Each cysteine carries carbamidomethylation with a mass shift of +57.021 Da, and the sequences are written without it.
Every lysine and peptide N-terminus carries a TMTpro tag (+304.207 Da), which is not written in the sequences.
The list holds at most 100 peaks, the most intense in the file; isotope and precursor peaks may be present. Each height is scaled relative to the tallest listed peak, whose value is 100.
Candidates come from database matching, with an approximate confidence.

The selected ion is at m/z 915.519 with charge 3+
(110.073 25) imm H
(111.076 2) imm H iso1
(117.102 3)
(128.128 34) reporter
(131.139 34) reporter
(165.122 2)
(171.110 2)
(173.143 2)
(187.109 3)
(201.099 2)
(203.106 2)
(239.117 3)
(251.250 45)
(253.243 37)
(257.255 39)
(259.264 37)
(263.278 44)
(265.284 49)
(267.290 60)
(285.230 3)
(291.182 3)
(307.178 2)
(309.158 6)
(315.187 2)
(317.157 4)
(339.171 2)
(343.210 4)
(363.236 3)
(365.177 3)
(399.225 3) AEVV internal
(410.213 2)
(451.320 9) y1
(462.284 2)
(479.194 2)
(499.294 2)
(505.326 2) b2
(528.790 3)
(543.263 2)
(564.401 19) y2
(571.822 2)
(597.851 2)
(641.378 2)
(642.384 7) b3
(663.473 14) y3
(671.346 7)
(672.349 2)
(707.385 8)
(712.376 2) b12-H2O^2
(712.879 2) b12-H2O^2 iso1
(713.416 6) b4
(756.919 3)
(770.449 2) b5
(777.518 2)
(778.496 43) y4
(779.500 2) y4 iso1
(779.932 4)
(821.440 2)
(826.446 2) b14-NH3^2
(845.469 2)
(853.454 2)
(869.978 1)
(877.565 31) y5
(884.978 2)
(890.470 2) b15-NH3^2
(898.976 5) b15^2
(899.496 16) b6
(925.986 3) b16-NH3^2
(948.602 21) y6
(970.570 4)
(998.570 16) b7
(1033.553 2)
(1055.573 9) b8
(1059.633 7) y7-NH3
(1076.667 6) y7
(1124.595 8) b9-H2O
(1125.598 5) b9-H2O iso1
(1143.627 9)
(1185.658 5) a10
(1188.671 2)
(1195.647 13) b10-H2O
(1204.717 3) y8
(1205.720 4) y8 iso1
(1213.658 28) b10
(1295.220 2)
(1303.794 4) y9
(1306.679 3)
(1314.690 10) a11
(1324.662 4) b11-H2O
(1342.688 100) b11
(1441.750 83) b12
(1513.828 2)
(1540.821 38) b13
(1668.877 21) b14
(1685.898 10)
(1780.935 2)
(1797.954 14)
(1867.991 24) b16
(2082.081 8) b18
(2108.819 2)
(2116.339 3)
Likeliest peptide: TVHAGEVGSAEVVQQAVDVLK, 99%
Theoretical neutral mass: 2743.5365 Da
Matched intensity: 59%
Bond coverage: 18 of 20
From protein: Adenosine deaminase (Ada, G3HLR7)
Residues: 212-232
Species: Cricetulus griseus

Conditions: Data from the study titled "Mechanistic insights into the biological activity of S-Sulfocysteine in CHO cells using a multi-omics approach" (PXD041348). In terms of species, the sample is from Cricetulus griseus. Conditions of this sample: run type: fraction series; strain: CHO-K1 GS; material: cells; extract: tryptic peptides, high pH reversed-phase fraction; fraction: fraction 3. The proteins had been digested by trypsin. Run on timsTOF Pro.